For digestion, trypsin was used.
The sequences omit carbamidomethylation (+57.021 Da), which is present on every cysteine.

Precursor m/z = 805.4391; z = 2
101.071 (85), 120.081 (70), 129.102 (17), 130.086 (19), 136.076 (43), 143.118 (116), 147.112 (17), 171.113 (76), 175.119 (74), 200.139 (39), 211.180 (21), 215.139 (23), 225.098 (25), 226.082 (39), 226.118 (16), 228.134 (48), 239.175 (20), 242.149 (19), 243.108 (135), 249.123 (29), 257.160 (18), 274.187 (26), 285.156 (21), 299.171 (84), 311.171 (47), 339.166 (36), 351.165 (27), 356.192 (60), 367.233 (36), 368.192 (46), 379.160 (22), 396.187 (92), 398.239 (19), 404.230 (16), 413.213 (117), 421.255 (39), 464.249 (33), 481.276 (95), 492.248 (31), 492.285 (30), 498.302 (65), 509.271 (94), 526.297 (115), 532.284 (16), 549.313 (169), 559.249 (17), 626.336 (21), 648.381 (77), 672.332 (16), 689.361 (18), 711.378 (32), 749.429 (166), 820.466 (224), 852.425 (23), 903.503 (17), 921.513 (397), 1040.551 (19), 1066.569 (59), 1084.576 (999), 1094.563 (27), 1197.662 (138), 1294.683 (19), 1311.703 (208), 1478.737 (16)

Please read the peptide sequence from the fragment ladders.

The precursor at m/z 805.4391, charge 2+, has a neutral mass of 1608.864 Da.

y series, read from the C-terminus, starting from water plus a proton (19.018):
y1 175.119: +156.101 = R
y2 274.187: +99.068 = V
y3 421.255: +147.068 = F
y(n) 549.313: +128.058 = possibly Q, or A + G (order not shown)
y(n) 648.381: +99.068 = V
y(n) 749.429: +101.048 = T
y(n) 820.466: +71.037 = A
y(n) 921.513: +101.047 = T
y(n) 1084.576: +163.063 = Y
y(n) 1197.662: +113.086 = L/I
y(n) 1311.703: +114.041 = N
Final y -> MH+: 298.17 = residues left unassigned

b ions read from the N-terminal end; the starting point is a proton (1.007):
b2 171.113: +170.106 = possibly A + V, or G + L/I (order not shown)
b3 299.171: +128.058 = Q
b4 413.213: +114.042 = N
b5 526.297: +113.084 = L/I
b6 689.361: +163.064 = Y

These steps get as far as <170.106>QNLYTATV<128.058>FVR, leaving the gaps open. Read L as L or I.

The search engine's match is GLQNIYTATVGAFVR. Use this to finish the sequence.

170.106: GL, 170.106 by calculation
128.058: GA, 128.059 by calculation
Whole peptide: calculated 1608.862 Da, measured 1608.864.

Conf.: 99%
Fragment ions: 101.071 (Imm-Q), 120.081 (Imm-F), 136.076 (Imm-Y), 143.118 (a2), 171.113 (b2), 175.119 (y1), 200.139 (internal NI-CO), 228.134 (internal NI), 242.149 (internal LQ), 243.108 (internal QN), 257.160 (y2-NH3), 274.187 (y2), 299.171 (b3), 356.192 (internal LQN), 396.187 (b4-NH3), 404.230 (y3-NH3), 413.213 (b4), 421.255 (y3), 492.248 (internal NIYT), 498.302 (a5), 509.271 (b5-NH3), 526.297 (b5), 532.284 (y5-NH3), 549.313 (y5), 648.381 (y6), 672.332 (b6-NH3), 689.361 (b6), 711.378 (y13-H2O 2+), 749.429 (y7), 820.466 (y8), 903.503 (y9-H2O), 921.513 (y9), 1066.569 (y10-H2O), 1084.576 (y10), 1197.662 (y11), 1294.683 (y12-NH3), 1311.703 (y12)